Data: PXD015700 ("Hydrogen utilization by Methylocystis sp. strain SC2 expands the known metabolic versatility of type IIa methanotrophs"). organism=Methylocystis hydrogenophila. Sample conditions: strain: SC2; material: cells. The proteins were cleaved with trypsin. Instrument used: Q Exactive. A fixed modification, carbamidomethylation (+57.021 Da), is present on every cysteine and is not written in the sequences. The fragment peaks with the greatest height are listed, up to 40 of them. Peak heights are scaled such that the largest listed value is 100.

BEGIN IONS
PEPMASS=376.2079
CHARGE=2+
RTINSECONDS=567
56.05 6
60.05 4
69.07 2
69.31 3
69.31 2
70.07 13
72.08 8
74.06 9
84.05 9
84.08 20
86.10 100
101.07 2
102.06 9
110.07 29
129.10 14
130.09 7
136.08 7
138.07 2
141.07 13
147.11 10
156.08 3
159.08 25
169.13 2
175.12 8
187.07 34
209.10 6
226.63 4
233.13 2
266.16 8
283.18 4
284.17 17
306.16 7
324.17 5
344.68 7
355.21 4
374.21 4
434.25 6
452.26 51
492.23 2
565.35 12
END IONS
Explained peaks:
imm P 70.07
imm E-H2O 84.05
imm K-NH3 84.08
imm L/I 86.10
imm E 102.06
imm H 110.07
y1-H2O 129.10
y1-NH3 130.09
y1 147.11
a2 159.08
b2 187.07
internal-AH 209.10
y4++ 226.63
y2-H2O 266.16
y5++ 283.18
y2 284.17
internal-PAH 306.16
y3 355.21
y4-H2O 434.25
y4 452.26
y5 565.35
What it could be:
  GEIPAHK [high]
PTMs: none; Theoretical neutral mass: 750.4024 Da; Matched intensity: 81%; Bond coverage: 5 of 6; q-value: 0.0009; Measured neutral mass: 750.401 Da; Residues whose order the peaks leave open: G1-E2